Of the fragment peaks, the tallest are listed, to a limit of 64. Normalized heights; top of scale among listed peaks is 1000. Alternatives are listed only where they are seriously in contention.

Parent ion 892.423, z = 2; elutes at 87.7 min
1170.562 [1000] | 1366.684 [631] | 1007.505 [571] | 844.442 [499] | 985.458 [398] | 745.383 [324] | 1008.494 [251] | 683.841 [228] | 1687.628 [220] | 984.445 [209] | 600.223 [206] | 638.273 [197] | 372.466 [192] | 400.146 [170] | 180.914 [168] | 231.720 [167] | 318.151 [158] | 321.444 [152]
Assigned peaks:
- y6, 745.383
- y7, 844.442
- y8, 1007.505
- y9, 1170.562
- y11, 1366.684
- y11^2, 683.841
- b4-18, 400.146
First choice: SSENPVYYVQYAHAR [high]
Modifications: none
Chemical formula: C80H114N22O25
Theoretical neutral mass: 1782.8325 Da
Intensity explained: 60%
Cleavages seen: 5 of 14
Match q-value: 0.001
Protein match: Arginine--tRNA ligase (argS, O67068)
Position in protein: 453-467
Neutral mass: 1782.831 Da
Order not fixed by the main ion series: S1-N4, P5-V6, Q10-R15

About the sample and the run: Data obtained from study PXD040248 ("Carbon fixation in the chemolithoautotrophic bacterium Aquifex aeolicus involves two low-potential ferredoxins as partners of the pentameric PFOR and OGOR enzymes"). Sample from Aquifex aeolicus. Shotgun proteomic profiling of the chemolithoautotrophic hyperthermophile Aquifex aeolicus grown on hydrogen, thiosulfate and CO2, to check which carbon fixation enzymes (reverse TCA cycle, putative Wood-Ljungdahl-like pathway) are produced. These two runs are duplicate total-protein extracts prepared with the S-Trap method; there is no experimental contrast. Sample details: strain: VF5; material: cells; medium: SME mineral medium with thiosulfate under H2/CO2; time: late exponential phase; extract: total protein extract (5% SDS), S-Trap digestion. Digestion was done with trypsin. Setup: Q Exactive, HCD.